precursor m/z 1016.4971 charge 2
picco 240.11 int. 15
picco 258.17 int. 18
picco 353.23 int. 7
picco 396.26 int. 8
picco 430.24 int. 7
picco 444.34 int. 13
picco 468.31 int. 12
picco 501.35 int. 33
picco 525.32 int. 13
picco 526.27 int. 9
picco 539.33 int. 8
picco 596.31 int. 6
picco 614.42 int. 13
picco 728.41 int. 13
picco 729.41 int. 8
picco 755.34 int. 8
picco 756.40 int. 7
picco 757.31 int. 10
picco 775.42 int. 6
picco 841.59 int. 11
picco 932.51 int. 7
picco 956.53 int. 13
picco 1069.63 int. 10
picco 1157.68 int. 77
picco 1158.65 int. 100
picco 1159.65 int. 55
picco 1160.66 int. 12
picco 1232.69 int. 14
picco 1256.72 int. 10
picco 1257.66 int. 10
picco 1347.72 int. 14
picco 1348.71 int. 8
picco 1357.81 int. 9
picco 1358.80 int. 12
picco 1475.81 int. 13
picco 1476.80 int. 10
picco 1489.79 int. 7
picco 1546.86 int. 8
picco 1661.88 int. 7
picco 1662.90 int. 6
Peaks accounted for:
mz,ion
444.34,y4
501.35,y5
728.41,y7
841.59,y8
956.53,y9
1069.63,y10
1232.69,y11
1347.72,y12
1475.81,y14
1546.86,y15
1661.88,y16
258.17,b2
240.11,b2-18
353.23,b3-18
468.31,b4-18
539.33,b5-18
614.42,y6 or b6
729.41,y7 isotope
1348.71,y12 isotope
1476.80,y14 isotope
1662.90,y16 isotope
Sequences that fit:
1) EQLDAGADYLDLNIGPAEK (99%)
Monoisotopic mass: 2030.9797 Da | Bonds covered: 12 of 18 | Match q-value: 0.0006 | Precursor neutral mass: 2030.980 Da | Order not fixed by the main ion series: E1-Q2, G6-A7, N13-I14, P16-K19

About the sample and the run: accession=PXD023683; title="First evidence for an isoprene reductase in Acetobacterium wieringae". Sample conditions: organism: enrichment culture (Acetobacterium wieringae and Comamonas sp.); material: cells; medium: H2/bicarbonate minimal medium; treatment: isoprene; time: 10 days. Digestion of the proteins employed trypsin. Mass spectrometer: Orbitrap Fusion Lumos. Fragmentation method: HCD. Fragment m/z values are accurate only to about 0.5.